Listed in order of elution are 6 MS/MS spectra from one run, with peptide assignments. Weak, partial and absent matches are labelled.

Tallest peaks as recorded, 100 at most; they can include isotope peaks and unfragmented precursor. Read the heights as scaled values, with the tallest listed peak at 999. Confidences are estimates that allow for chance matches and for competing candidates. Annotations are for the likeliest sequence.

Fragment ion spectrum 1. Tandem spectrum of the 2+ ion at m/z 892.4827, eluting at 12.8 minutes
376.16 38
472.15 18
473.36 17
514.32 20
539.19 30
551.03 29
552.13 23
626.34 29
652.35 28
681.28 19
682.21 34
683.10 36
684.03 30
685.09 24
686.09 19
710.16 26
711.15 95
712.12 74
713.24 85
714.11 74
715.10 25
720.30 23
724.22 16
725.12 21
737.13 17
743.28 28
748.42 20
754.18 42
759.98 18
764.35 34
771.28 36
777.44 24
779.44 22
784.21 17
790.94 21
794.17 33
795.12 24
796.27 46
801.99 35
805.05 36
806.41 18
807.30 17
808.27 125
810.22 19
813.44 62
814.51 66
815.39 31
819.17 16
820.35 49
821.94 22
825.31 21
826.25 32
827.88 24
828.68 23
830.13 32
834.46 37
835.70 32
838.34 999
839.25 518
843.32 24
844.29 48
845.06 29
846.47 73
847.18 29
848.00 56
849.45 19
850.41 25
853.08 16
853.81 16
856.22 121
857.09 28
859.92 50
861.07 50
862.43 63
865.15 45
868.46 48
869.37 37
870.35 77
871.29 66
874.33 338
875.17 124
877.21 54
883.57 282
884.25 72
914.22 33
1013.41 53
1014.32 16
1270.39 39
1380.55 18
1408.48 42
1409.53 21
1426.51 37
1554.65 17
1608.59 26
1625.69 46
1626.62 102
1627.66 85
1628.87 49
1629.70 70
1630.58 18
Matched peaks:
| m/z | ion |
|---|---|
| 883.57 | prec-H2O 2+ |
| 376.16 | y1 |
| 539.19 | y2 |
| 626.34 | y3 |
| 514.32 | b2 |
Peptide matches:
1. (+229.16)-QRQEVC(+57.02)QSYK(+229.16), probability 90%
Precursor error: +3.1 ppm

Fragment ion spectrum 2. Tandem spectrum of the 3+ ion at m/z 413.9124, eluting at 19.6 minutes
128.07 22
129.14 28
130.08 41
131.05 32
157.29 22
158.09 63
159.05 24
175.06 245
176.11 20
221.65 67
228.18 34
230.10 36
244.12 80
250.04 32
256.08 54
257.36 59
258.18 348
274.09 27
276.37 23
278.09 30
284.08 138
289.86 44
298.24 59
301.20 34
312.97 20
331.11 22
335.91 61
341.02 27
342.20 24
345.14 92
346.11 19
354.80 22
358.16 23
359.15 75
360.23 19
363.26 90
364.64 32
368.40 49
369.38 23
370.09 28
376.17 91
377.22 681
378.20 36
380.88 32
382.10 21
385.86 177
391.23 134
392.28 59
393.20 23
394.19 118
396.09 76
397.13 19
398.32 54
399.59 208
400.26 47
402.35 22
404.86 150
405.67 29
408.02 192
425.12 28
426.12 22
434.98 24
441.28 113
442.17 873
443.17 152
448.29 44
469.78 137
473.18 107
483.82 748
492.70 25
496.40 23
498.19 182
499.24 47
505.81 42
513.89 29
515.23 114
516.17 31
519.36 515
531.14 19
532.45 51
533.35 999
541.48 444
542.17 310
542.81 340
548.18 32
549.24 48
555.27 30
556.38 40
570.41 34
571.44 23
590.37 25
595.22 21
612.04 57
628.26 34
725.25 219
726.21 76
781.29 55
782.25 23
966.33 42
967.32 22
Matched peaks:
| m/z | ion |
|---|---|
| 533.35 | b9 2+ |
| 483.82 | b8 2+ |
| 258.18 | y5 2+ |
| 175.06 | y1 |
| 725.25 | y7 or b5 |
| 408.02 | prec-H2O 3+ |
| 498.19 | y5-NH3 or b3-NH3 |
| 515.23 | y5 or b3 |
| 363.26 | y7 2+ or b5 2+ |
| 256.08 | y2-H2O |
| 628.26 | y6 |
| 274.09 | y2 |
| 331.11 | y3 |
Peptide matches:
1. (+229.16)-LDGPLPSGVR, probability 85%
Precursor error: -2.6 ppm

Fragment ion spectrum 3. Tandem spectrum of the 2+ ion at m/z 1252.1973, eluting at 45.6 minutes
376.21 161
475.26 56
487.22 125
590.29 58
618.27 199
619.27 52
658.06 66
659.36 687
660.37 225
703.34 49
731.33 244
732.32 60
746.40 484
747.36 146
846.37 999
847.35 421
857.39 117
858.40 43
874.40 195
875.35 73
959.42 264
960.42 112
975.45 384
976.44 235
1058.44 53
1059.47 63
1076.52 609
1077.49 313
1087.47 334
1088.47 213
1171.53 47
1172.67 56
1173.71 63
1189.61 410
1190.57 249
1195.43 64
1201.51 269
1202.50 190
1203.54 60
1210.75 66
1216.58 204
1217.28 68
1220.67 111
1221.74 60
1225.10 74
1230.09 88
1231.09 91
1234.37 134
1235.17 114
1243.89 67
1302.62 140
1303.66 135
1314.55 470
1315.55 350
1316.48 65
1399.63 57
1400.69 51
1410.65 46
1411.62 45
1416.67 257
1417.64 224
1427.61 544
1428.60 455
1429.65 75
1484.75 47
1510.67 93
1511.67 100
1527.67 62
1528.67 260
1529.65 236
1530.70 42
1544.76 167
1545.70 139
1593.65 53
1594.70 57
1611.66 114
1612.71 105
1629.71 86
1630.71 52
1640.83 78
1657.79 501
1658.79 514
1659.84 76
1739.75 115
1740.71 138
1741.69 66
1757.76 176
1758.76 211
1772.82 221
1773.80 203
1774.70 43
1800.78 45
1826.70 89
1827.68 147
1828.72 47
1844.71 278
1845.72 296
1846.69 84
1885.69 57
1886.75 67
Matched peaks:
| m/z | ion |
|---|---|
| 846.37 | b5 |
| 659.36 | y4 |
| 1076.52 | y8 |
| 1427.61 | b10 |
| 1658.79 | y13 13C |
| 1657.79 | y13 |
| 746.40 | y5 |
| 1314.55 | b9 |
| 1428.60 | b10 13C |
| 847.35 | b5 13C |
| 1189.61 | y9 |
| 975.45 | y7 |
| 1315.55 | b9 13C |
| 1087.47 | b7 |
| 1077.49 | y8 13C |
| 1201.51 | b8 |
| 959.42 | b6 |
| 1528.67 | b11 |
| 1416.67 | y11 |
| 1190.57 | y9 13C |
| 731.33 | b4 |
| 1529.65 | b11 13C |
| 976.44 | y7 13C |
| 660.37 | y4 13C |
| 1417.64 | y11 13C |
| 1772.82 | y14 |
| 1088.47 | b7 13C |
| 1758.76 | b13 13C |
| 1773.80 | y14 13C |
| 618.27 | b3 |
| 874.40 | y6 |
| 1202.50 | b8 13C |
| 1757.76 | b13 |
| 1544.76 | y12 |
| 376.21 | y1 |
| 747.36 | y5 13C |
| 1302.62 | y10 |
| 1545.70 | y12 13C |
| 1303.66 | y10 13C |
| 487.22 | b2 |
| 857.39 | y6-NH3 |
| 1739.75 | b13-H2O |
| 960.42 | b6 13C |
| 1511.67 | b11-NH3 |
| 1510.67 | b11-H2O |
| 1629.71 | b12 |
| 1640.83 | y13-NH3 |
| 875.35 | y6 13C |
| 1527.67 | y12-NH3 |
| 732.32 | b4 13C |
| 590.29 | a3 |
| 1172.67 | y9-NH3 |
| 475.26 | y2 |
| 1058.44 | y8-H2O |
| 1630.71 | b12 13C |
| 619.27 | b3 13C |
| 703.34 | a4 |
| 1171.53 | y9-H2O |
| 1410.65 | b10-NH3 |
| 1411.62 | b10-NH3 13C |
| 858.40 | y6-NH3 13C |
Peptide matches:
1. (+229.16)-EQMIDLQNLLTTQSPSVK(+229.16), probability 99%
Precursor error: +1.2 ppm

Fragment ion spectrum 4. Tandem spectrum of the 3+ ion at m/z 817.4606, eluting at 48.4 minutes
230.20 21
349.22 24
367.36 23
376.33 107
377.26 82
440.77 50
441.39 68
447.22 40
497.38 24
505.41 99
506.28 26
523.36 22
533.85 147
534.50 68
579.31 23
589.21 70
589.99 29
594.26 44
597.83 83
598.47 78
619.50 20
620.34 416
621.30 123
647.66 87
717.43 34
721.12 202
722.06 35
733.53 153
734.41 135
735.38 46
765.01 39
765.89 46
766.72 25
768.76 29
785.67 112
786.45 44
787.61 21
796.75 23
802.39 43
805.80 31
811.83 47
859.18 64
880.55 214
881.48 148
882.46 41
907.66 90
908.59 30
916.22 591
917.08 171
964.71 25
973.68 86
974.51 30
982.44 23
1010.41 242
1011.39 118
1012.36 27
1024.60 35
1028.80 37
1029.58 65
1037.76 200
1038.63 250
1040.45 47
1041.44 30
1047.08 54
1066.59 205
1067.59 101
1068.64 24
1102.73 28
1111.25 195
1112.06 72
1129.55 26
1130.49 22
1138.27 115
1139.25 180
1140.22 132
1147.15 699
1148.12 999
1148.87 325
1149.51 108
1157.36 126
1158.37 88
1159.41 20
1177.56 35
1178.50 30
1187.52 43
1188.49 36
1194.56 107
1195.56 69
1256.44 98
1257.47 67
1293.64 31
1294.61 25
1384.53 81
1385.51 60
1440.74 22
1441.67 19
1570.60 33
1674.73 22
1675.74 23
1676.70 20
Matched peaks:
| m/z | ion |
|---|---|
| 916.22 | y10 2+ |
| 620.34 | b3 |
| 1010.41 | b6 |
| 880.55 | y3 |
| 1066.59 | y4 |
| 721.12 | y7 2+ |
| 1037.76 | y12 2+ |
| 733.53 | y2 |
| 533.85 | y4 2+ |
| 1157.36 | b7 |
| 621.30 | b3 13C |
| 1011.39 | b6 13C |
| 785.67 | y8 2+ |
| 376.33 | y1 |
| 1194.56 | y5 |
| 1067.59 | y4 13C |
| 505.41 | b2 |
| 1256.44 | b8 |
| 1158.37 | b7 13C |
| 647.66 | y6 2+ |
| 973.68 | y11 2+ |
| 597.83 | y5 2+ |
| 1384.53 | b9 |
| 1195.56 | y5 13C |
| 1257.47 | b8 13C |
| 1385.51 | b9 13C |
| 1570.60 | b10 |
| 1293.64 | y6 |
| 506.28 | b2 13C |
| 1294.61 | y6 13C |
| 349.22 | a1 |
| 579.31 | b7 2+ |
| 1440.74 | y7 |
| 1441.67 | y7 13C |
Peptide matches:
1. (+229.16)-FQDNFEFVQWFK(+229.16)K(+229.16), probability 99%
Precursor error: +8.0 ppm

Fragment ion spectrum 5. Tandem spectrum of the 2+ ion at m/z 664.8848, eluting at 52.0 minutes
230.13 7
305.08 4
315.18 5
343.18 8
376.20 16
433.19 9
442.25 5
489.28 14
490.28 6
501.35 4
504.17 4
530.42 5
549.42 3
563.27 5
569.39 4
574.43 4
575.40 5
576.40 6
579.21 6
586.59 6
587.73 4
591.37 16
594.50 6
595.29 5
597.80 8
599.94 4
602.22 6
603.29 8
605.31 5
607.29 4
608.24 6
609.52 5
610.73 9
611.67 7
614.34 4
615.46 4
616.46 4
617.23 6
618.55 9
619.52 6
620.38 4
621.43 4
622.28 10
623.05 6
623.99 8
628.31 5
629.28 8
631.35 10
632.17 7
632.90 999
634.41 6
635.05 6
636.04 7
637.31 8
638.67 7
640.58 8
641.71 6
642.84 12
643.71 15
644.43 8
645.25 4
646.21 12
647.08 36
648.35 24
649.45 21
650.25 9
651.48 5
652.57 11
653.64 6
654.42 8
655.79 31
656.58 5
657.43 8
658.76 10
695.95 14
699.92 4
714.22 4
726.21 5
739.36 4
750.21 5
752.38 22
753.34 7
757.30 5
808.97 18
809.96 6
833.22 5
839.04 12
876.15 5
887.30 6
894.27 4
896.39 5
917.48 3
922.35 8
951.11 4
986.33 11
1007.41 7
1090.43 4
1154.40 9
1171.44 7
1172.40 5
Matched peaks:
| m/z | ion |
|---|---|
| 655.79 | prec-H2O 2+ |
Peptide matches:
1. (+229.16)-LM(+15.99)LFGSIFR, probability 75%

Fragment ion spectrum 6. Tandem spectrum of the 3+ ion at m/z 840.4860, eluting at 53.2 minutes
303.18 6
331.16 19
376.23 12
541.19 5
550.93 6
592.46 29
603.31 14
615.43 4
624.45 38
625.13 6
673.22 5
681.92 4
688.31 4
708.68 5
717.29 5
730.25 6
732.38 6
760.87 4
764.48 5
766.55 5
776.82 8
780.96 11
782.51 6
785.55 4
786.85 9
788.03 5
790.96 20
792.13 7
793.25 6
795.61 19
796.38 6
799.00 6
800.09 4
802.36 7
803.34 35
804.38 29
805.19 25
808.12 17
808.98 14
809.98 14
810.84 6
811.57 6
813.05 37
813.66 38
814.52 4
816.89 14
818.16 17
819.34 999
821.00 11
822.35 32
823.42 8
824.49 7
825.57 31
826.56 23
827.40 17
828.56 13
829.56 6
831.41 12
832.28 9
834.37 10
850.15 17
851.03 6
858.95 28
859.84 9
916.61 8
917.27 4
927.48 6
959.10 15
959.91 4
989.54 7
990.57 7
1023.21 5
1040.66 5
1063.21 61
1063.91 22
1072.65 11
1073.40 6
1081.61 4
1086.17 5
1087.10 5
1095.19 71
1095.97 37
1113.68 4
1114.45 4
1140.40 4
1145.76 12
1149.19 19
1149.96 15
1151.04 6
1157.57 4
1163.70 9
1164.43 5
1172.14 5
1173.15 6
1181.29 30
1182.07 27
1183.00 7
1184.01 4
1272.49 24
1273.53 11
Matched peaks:
| m/z | ion |
|---|---|
| 1095.19 | y16 2+ |
| 624.45 | y8 2+ |
| 803.34 | b5 |
| 858.95 | y12 2+ |
| 1272.49 | b9 |
| 1273.53 | b9 13C |
Peptide matches:
1. (+229.16)-TPLFDQIIDM(+15.99)LRVEQVK(+229.16), probability 90%
Precursor error: +5.0 ppm

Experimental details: The specimen is from Homo sapiens. Experimental condition: material: cultured cells (cell lysate); medium: RPMI with 10% FBS. Protease: trypsin. Mass spectrometer Orbitrap Fusion Lumos, fragmentation CID. MS2 resolution: low (0.5 m/z tolerance).